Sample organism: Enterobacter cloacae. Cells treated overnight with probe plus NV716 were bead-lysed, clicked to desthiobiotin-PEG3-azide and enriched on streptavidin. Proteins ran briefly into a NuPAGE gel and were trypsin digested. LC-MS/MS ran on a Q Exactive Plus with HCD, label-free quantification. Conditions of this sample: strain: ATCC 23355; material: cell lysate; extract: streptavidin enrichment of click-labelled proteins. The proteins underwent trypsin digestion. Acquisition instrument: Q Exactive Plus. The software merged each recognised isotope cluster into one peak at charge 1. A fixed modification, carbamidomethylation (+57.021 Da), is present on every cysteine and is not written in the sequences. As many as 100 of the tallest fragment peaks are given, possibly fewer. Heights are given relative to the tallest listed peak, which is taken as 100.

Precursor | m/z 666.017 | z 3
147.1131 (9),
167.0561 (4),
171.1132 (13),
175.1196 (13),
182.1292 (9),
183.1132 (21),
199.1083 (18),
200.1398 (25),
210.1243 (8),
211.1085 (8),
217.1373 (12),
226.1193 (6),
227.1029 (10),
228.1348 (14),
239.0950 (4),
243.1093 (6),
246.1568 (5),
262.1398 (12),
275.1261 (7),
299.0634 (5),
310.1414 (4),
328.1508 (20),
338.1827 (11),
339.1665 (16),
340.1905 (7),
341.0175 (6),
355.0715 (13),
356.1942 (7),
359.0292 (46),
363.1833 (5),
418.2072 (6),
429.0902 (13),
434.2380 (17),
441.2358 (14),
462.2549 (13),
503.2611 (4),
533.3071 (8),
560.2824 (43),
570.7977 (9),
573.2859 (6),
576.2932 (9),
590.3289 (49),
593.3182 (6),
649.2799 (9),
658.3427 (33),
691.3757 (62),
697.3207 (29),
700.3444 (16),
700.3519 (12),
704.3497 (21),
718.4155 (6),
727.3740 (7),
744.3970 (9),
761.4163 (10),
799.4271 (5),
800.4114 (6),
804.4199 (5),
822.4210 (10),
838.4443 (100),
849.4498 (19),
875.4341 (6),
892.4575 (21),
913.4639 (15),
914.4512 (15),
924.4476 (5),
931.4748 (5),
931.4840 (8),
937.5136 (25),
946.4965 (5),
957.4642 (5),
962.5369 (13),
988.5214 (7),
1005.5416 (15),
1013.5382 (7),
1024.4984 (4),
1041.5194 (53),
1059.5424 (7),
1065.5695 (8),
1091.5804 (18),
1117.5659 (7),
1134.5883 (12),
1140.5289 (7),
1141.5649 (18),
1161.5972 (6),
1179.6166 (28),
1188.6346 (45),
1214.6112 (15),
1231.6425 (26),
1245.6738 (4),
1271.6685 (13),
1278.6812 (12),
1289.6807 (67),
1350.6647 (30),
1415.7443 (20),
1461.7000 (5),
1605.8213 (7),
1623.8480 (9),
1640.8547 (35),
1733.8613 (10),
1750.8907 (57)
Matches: {"QVQPQHVNQVFTGVATSR": "99%"}
Modified residues: none
Elemental formula: C86H138N28O27
Theoretical neutral mass: 1995.0286 Da
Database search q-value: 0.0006
Observed mass: 1995.029 Da
Order not shown by the fragments: Q1-V2, P4-Q5, A15-S17
Assigned peaks:
y8	838.4443
y7	691.3757
y16-H2O	1750.8907
b9-H2O	1041.5194
y6	590.3289
y15	1640.8547
y11	1179.6166
a2	200.1398
y9	937.5136
internal PQHVNQ	704.3497
y13	1415.7443
y4	434.2380
b3-NH3	339.1665
b8-H2O	913.4639
b8-NH3	914.4512
b2	228.1348
y1	175.1196
internal VA	171.1132
y12	1278.6812
b6-H2O	700.3519
b3-H2O	338.1827
b10-H2O++	570.7977
internal PQHVN	576.2932
y10	1065.5695
b2-H2O	210.1243
y5	533.3071
b2-NH3	211.1085
b9	1059.5424
b3	356.1942
y11-H2O	1161.5972
b7-NH3	800.4114
internal QP	226.1193
internal NQ	243.1093
b8	931.4748
b7-H2O	799.4271